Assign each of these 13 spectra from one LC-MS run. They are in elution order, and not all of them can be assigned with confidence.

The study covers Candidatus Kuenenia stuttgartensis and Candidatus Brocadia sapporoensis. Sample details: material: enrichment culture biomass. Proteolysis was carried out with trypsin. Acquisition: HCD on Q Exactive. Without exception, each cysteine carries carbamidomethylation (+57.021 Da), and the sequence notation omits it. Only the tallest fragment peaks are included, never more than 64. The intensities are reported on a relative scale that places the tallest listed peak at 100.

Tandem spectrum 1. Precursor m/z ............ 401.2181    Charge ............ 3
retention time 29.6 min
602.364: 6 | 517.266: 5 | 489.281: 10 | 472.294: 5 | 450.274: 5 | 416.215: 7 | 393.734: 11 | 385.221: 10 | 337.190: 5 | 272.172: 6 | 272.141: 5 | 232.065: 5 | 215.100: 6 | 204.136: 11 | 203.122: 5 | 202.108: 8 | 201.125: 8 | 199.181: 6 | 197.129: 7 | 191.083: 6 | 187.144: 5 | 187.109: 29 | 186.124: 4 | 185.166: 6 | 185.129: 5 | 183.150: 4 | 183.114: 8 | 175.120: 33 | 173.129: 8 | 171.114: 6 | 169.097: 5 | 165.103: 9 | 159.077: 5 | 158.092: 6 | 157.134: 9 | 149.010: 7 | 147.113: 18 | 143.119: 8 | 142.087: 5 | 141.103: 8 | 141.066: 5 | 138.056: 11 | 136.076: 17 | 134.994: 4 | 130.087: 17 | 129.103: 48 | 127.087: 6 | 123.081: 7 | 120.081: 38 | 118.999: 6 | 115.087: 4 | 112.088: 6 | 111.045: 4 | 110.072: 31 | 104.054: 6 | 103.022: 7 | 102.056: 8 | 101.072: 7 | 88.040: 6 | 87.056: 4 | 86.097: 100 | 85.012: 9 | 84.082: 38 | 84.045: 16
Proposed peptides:
  EGDIIREVNR at M+1 (prob. 80%)
Fragment matches: 84.045 = imm E-H2O, 86.097 = imm L/I, 87.056 = imm N, 88.040 = imm D, 102.056 = a1, 112.088 = imm R-NH3, 158.092 = y1-NH3, 159.077 = a2, 175.120 = y1, 337.190 = y5++, 385.221 = y6-NH3++, 393.734 = y6++, 450.274 = y7++, 517.266 = y4

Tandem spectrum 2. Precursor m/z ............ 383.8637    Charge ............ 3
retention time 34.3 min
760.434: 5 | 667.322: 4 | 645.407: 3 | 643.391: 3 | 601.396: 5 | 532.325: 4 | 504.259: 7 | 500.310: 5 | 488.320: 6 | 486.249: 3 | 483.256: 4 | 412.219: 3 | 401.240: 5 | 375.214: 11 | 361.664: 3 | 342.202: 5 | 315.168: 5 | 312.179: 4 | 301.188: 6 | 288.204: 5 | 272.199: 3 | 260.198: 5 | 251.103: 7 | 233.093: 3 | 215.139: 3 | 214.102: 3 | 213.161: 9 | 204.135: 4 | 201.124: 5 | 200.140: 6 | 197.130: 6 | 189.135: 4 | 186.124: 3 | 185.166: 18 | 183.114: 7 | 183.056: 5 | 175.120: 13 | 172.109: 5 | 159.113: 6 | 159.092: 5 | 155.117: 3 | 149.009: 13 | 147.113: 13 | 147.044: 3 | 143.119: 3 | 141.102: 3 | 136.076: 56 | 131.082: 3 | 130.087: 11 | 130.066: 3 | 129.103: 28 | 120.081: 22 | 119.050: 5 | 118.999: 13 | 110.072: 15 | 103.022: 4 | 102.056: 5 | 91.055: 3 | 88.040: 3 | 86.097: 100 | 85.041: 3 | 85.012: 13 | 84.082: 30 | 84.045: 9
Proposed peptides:
  KGEPAYEWR(+14.02) (prob. 70%)
Fragment matches: 84.045 = imm E-H2O, 84.082 = imm K-NH3, 102.056 = imm E, 136.076 = imm Y, 159.092 = imm W, 172.109 = y1-NH3, 186.124 = b2, 189.135 = y1, 315.168 = b3, 375.214 = y2, 412.219 = b4, 483.256 = b5, 486.249 = y3-H2O, 504.259 = y3, 667.322 = y4

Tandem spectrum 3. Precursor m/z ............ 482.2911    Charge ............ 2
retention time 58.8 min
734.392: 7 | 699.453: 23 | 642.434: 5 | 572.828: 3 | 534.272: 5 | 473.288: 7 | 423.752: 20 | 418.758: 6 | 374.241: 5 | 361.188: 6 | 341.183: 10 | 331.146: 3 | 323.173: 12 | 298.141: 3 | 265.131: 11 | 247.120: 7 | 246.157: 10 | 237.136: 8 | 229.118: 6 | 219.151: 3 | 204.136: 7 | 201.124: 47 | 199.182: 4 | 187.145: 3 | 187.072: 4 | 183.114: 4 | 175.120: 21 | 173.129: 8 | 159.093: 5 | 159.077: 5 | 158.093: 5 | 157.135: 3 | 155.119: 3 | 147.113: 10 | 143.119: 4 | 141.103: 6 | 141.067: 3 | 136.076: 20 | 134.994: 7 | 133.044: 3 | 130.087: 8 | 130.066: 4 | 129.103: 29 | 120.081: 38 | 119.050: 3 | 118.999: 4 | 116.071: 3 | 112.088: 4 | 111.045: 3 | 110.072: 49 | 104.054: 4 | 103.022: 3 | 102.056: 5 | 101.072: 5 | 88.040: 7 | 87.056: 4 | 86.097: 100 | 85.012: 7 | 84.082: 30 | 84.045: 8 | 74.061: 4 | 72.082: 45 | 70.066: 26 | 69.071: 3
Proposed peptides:
  (+27.99)-VHGGLLALR (prob. 30%)
Fragment matches: 72.082 = imm V, 86.097 = imm L/I, 110.072 = imm H, 112.088 = imm R-NH3, 158.093 = y1-NH3, 175.120 = y1, 237.136 = a2, 247.120 = b2-H2O, 265.131 = b2, 418.758 = y8++, 473.288 = prec-H2O++, 642.434 = y6, 699.453 = y7

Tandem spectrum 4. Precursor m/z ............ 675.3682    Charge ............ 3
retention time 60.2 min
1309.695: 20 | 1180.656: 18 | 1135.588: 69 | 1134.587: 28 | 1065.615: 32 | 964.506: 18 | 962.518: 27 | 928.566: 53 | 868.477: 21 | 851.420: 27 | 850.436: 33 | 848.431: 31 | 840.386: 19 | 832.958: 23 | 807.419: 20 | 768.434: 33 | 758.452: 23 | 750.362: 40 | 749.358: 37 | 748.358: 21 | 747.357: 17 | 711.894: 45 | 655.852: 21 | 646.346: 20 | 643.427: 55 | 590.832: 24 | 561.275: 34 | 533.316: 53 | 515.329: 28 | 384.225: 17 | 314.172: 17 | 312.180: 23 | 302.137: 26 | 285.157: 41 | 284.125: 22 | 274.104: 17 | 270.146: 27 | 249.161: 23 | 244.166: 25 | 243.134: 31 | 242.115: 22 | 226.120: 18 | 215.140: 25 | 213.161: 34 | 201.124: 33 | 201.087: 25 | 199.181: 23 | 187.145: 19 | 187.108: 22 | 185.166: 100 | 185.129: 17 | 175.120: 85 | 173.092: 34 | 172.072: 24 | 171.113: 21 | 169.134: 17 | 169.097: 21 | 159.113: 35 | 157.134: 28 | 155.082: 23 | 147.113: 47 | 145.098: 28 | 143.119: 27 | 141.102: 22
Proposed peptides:
  VSTAEIIEDHGIDKGAIVR at M+1 (prob. 99%)
Intensity explained: 38%
Cleavages seen: 14 of 18
Order not fixed by the main ion series: G11-I12, G15-V18
Fragment matches: 159.113 = a2, 169.097 = b2-H2O, 175.120 = y1, 187.108 = b2, 270.146 = b3-H2O, 284.125 = internal-TAE-H2O, 302.137 = internal-TAE, 314.172 = internal-AEI, 515.329 = y5, 533.316 = y10++, 590.832 = y11++, 643.427 = y6, 646.346 = y12-H2O++, 711.894 = y13++, 758.452 = y7, 768.434 = y14++, 832.958 = y15++, 868.477 = y16++, 928.566 = y9, 962.518 = y18++, 1065.615 = y10, 1180.656 = y11, 1309.695 = y12

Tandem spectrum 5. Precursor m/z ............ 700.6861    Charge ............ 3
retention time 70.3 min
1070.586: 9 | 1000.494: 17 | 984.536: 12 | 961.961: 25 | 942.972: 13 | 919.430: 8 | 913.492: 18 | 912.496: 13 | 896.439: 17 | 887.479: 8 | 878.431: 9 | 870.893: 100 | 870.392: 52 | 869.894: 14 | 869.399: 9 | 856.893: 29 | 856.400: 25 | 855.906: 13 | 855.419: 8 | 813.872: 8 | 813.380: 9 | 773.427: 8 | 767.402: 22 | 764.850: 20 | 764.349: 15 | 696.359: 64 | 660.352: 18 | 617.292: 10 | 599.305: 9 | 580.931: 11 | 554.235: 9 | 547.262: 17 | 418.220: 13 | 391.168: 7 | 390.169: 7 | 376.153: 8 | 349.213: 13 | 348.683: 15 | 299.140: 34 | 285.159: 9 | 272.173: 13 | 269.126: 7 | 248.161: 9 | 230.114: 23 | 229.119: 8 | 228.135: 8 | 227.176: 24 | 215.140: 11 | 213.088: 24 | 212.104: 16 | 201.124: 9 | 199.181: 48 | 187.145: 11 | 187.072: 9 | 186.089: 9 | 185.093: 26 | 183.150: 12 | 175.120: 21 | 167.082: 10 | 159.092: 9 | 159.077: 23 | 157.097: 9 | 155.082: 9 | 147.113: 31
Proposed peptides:
  IIFSNGLADSGQEAPSYTTK at M+1 (prob. 85%)
Intensity explained: 25%
Cleavages seen: 8 of 19
Order not fixed by the main ion series: F3-Q12, S16-Y17
Fragment matches: 147.113 = y1, 199.181 = a2, 227.176 = b2, 248.161 = y2, 285.159 = internal-NGL, 348.683 = y6++, 349.213 = y3, 599.305 = y5, 696.359 = y6, 767.402 = y7, 878.431 = y8-H2O, 896.439 = y8

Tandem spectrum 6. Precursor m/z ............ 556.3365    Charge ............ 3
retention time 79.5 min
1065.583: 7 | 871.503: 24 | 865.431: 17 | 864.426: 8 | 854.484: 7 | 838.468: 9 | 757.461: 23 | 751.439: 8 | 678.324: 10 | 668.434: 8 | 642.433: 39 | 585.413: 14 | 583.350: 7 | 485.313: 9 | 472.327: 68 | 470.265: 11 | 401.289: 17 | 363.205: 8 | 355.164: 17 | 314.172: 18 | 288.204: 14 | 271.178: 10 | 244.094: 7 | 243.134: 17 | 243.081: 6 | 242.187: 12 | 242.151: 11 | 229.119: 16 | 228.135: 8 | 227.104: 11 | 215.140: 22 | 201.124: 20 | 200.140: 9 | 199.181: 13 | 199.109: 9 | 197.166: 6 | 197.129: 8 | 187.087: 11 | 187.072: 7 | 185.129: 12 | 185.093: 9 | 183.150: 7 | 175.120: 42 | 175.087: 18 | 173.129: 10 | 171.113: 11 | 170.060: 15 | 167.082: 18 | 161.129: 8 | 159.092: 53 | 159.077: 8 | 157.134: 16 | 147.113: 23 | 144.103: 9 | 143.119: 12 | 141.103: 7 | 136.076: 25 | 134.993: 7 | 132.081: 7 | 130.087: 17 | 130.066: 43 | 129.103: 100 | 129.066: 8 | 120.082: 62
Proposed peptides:
  IKLEALQNN(+0.98)GIALIR (prob. 90%)
Precursor error: +5.9 ppm
Intensity explained: 28%
Cleavages seen: 10 of 14
Order not fixed by the main ion series: I1-K2, L3-L6
Fragment matches: 175.120 = y1, 242.151 = internal-GIA, 242.187 = b2, 271.178 = y2-NH3, 288.204 = y2, 314.172 = internal-LEA, 401.289 = y3, 472.327 = y4, 585.413 = y5, 642.433 = y6, 668.434 = b6, 757.461 = y7, 854.484 = y8-NH3, 871.503 = y8

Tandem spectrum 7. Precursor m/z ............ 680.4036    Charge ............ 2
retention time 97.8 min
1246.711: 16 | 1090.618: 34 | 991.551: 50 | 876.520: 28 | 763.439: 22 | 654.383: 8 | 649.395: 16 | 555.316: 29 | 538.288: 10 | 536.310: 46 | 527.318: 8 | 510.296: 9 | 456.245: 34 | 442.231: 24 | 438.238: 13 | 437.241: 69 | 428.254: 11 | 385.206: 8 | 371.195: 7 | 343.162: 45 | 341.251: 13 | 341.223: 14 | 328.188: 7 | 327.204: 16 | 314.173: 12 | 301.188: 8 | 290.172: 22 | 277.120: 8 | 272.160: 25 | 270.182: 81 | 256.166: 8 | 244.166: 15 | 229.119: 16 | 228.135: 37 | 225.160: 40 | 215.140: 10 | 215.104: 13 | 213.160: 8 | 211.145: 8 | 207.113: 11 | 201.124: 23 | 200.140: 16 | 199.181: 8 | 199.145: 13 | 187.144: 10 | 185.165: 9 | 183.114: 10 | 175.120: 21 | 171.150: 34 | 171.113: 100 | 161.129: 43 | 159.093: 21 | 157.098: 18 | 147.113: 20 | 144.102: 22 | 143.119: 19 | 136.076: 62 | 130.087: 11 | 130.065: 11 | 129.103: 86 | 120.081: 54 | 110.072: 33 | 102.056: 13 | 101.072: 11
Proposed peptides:
  IGVVDLNIVFE(+14.02)K (prob. 85%)
Precursor error: +8.6 ppm
Intensity explained: 69%
Cleavages seen: 11 of 11
Order not fixed by the main ion series: none
Fragment matches: 120.081 = imm F, 129.103 = y1-H2O, 130.087 = y1-NH3, 143.119 = a2, 147.113 = y1, 157.098 = internal-GV, 171.113 = b2, 171.150 = internal-VV-CO, 185.165 = internal-IV-CO, 199.145 = internal-VV, 200.140 = internal-LN-CO, 201.124 = internal-DL-CO, 213.160 = internal-IV, 215.104 = internal-VD, 228.135 = internal-LN, 229.119 = internal-DL, 256.166 = internal-GVV, 270.182 = b3, 272.160 = y2-H2O, 290.172 = y2, 314.173 = internal-VVD, 327.204 = internal-NIV, 328.188 = internal-VDL, 341.223 = internal-LNI, 343.162 = internal-DLN, 371.195 = internal-GVVD, 437.241 = y3, 442.231 = internal-VDLN, 456.245 = internal-DLNI, 536.310 = y4, 649.395 = y5, 763.439 = y6, 876.520 = y7, 991.551 = y8, 1090.618 = y9, 1246.711 = y11

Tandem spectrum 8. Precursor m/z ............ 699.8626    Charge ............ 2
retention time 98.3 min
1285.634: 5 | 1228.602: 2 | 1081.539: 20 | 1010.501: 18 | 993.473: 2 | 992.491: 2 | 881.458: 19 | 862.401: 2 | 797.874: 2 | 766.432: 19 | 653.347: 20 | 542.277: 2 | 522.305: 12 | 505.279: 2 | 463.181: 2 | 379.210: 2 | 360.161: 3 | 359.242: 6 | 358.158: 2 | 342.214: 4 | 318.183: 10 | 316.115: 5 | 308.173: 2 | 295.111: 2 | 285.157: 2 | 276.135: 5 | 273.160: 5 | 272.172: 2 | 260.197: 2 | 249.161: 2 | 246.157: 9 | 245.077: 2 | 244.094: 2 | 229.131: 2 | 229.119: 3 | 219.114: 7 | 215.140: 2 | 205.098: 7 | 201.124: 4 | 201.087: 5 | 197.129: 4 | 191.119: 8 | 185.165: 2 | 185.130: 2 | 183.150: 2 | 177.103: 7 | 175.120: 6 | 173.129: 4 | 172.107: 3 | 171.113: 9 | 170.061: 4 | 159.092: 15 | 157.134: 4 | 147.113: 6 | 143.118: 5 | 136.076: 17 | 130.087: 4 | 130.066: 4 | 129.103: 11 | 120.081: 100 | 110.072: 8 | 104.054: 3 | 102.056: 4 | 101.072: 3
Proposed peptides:
  LGFAEDIMYLGR(+14.02) (prob. 70%)
Fragment matches: 102.056 = imm E, 104.054 = imm M, 120.081 = imm F, 136.076 = imm Y, 143.118 = a2, 171.113 = b2, 172.107 = y1-NH3, 177.103 = internal-GF-CO, 191.119 = internal-FA-CO, 201.087 = internal-AE, 201.124 = internal-DI-CO, 205.098 = internal-GF, 219.114 = internal-FA, 229.119 = internal-DI, 229.131 = y2-NH3, 245.077 = internal-ED, 246.157 = y2, 276.135 = internal-GFA, 295.111 = internal-MY, 316.115 = internal-AED, 318.183 = b3, 342.214 = y3-NH3, 359.242 = y3, 360.161 = internal-DIM, 463.181 = internal-FAED, 505.279 = y4-NH3, 522.305 = y4, 653.347 = y5, 766.432 = y6, 881.458 = y7, 992.491 = y8-H2O, 993.473 = y8-NH3, 1010.501 = y8, 1081.539 = y9, 1228.602 = y10, 1285.634 = y11

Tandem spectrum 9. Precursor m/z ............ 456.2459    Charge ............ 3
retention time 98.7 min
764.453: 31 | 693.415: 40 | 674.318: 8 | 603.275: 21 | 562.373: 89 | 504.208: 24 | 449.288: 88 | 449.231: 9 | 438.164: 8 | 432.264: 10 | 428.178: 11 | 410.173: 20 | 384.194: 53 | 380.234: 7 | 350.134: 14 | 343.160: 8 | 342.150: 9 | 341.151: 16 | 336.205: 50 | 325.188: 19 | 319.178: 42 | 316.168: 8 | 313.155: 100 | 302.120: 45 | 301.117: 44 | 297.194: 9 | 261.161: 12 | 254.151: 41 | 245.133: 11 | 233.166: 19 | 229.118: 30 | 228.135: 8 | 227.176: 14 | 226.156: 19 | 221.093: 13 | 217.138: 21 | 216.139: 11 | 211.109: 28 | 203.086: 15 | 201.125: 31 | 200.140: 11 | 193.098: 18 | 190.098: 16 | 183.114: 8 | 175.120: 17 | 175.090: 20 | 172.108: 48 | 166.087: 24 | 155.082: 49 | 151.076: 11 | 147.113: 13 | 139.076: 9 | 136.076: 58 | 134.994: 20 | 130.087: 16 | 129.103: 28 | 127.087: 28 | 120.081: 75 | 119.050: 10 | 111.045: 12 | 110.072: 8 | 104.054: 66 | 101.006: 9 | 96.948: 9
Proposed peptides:
  YGEPGVAMLLFR(+14.02) (prob. 75%)
Fragment matches: 104.054 = imm M, 120.081 = imm F, 127.087 = internal-PG-CO, 136.076 = imm Y, 155.082 = internal-PG, 172.108 = y1-NH3, 175.090 = internal-AM-CO, 193.098 = a2, 203.086 = internal-AM, 217.138 = internal-ML-CO, 221.093 = b2, 227.176 = internal-LL, 228.135 = internal-GVA, 233.166 = internal-LF-CO, 245.133 = internal-ML, 254.151 = internal-PGV, 261.161 = internal-LF, 316.168 = internal-AML, 319.178 = y2-NH3, 325.188 = internal-PGVA, 336.205 = y2, 350.134 = b3, 432.264 = y7++, 449.288 = y3, 504.208 = b5, 562.373 = y4, 603.275 = b6, 674.318 = b7, 693.415 = y5, 764.453 = y6

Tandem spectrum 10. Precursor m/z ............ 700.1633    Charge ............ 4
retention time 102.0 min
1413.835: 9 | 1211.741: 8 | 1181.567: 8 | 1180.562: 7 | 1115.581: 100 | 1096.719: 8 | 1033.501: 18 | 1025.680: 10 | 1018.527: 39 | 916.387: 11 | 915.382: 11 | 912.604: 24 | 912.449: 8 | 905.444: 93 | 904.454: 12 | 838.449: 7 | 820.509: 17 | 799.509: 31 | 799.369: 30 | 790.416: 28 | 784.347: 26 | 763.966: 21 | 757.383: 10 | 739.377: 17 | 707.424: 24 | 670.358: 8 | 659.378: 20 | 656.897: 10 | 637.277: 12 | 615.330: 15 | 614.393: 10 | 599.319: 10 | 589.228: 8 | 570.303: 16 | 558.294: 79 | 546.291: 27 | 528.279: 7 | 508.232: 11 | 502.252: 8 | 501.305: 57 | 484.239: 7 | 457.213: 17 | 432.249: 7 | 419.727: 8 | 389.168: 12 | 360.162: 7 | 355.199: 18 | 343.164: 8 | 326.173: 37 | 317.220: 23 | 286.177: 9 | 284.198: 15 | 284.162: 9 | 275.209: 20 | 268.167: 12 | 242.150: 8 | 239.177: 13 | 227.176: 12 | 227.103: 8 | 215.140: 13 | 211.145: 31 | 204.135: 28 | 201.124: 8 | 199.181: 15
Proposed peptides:
  TALQNAASVSTLLLTTDAIIGKIPEKK at M+1 (prob. 99%)
Intensity explained: 31%
Cleavages seen: 17 of 26
Order not fixed by the main ion series: T1-L3, Q4-N5, V9-L12, G21-K22, P24-E25
Fragment matches: 242.150 = y4-H2O++, 268.167 = b3-H2O, 275.209 = y2, 284.198 = internal-IIG, 286.177 = b3, 355.199 = internal-PEK, 389.168 = internal-TTDA, 501.305 = y4, 528.279 = b5, 599.319 = b6, 614.393 = y5, 656.897 = y12++, 670.358 = b7, 707.424 = y13++, 739.377 = b8-H2O, 757.383 = b8, 763.966 = y14++, 799.509 = y7, 820.509 = y15++, 838.449 = b9-H2O, 912.604 = y8, 1025.680 = y9, 1096.719 = y10, 1211.741 = y11, 1413.835 = y13

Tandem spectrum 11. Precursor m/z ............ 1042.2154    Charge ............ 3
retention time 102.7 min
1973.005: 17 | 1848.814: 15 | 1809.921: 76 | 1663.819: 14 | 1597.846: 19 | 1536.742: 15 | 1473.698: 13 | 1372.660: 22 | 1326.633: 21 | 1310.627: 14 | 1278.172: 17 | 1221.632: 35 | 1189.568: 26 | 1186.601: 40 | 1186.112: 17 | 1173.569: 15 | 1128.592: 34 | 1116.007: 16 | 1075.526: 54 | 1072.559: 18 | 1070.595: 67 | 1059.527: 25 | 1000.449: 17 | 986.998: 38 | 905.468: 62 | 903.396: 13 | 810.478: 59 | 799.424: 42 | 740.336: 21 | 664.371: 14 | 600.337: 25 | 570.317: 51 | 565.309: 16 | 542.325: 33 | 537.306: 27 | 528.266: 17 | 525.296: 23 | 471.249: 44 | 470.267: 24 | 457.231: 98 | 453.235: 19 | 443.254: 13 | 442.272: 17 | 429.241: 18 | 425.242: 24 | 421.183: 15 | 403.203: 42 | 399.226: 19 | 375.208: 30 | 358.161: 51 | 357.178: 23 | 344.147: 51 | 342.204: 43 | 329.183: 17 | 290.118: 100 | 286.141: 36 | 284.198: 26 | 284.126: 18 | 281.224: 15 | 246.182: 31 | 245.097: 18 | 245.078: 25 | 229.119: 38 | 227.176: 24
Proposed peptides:
  IVEDLIADGLLYPDAANRDPYPLSD(-18.01)GIVK (prob. 35%)
Fragment matches: 246.182 = y2, 284.126 = internal-PDA, 284.198 = internal-GLL, 286.141 = internal-DGL, 342.204 = b3, 344.147 = internal-VED, 357.178 = internal-IADG, 358.161 = internal-EDL, 399.226 = internal-DGLL, 457.231 = b4, 471.249 = internal-EDLI, 542.325 = a5, 570.317 = b5, 600.337 = y6, 799.424 = y15++, 810.478 = y8, 905.468 = y17++, 986.998 = y18++, 1070.595 = y10, 1128.592 = y21++, 1186.112 = y22++, 1221.632 = y23++, 1278.172 = y24++, 1597.846 = y15, 1809.921 = y17, 1973.005 = y18

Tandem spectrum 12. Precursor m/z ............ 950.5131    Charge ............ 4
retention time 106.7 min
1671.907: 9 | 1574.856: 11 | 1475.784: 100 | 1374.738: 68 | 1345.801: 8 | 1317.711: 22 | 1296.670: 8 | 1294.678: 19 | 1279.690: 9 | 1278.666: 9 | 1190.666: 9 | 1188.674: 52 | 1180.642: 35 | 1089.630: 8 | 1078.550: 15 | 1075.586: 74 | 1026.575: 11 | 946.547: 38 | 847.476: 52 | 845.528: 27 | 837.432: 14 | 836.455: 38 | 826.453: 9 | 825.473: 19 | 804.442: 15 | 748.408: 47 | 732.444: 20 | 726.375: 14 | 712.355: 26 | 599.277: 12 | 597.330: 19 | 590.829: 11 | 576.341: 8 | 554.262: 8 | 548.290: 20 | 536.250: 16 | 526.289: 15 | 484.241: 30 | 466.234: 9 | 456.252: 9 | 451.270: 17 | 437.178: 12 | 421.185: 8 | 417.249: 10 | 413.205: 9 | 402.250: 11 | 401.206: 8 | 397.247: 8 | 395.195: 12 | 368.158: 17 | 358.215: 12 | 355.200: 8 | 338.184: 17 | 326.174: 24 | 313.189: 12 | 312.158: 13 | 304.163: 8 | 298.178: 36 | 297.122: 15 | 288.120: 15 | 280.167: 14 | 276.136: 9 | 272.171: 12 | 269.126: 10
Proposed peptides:
  THVIPLALPFLYEDFFQTDAAINPGNSGGPLVNLR at M+2 (prob. 85%)
Intensity explained: 13%
Cleavages seen: 8 of 34
Order not fixed by the main ion series: T1-V3, P5-A7, P9-I22, P24-G25, N26-V32, N33-R35
Fragment matches: 338.184 = b3, 402.250 = y3, 451.270 = b4, 590.829 = y12++, 732.444 = b7, 845.528 = b8, 1026.575 = y10, 1180.642 = y12, 1294.678 = y13

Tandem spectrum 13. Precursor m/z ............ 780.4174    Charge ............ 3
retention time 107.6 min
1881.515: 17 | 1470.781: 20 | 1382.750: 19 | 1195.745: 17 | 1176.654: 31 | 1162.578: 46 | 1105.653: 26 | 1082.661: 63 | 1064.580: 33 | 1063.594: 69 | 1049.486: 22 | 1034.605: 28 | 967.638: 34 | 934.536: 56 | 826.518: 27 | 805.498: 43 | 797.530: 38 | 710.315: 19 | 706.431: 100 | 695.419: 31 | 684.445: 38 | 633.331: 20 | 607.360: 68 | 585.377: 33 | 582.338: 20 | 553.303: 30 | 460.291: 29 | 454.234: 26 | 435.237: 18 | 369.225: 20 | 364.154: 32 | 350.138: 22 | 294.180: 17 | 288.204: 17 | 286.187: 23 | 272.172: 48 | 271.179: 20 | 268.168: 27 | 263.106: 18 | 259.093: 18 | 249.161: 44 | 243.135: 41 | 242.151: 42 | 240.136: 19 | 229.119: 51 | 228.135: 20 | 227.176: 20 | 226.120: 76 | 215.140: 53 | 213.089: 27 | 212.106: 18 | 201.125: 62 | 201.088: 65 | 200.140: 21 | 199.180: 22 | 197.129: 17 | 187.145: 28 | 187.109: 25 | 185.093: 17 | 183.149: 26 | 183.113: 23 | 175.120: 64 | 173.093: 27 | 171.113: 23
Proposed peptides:
  MMKLEFDPGLIEEVVFTAIR at M+1 (prob. 99%)
Intensity explained: 27%
Cleavages seen: 10 of 19
Order not fixed by the main ion series: M1-G9, T17-A18
Fragment matches: 175.120 = y1, 268.168 = internal-PGL, 271.179 = y2-NH3, 288.204 = y2, 460.291 = y4, 607.360 = y5, 706.431 = y6, 805.498 = y7, 934.536 = y8, 1049.486 = b9, 1063.594 = y9, 1162.578 = b10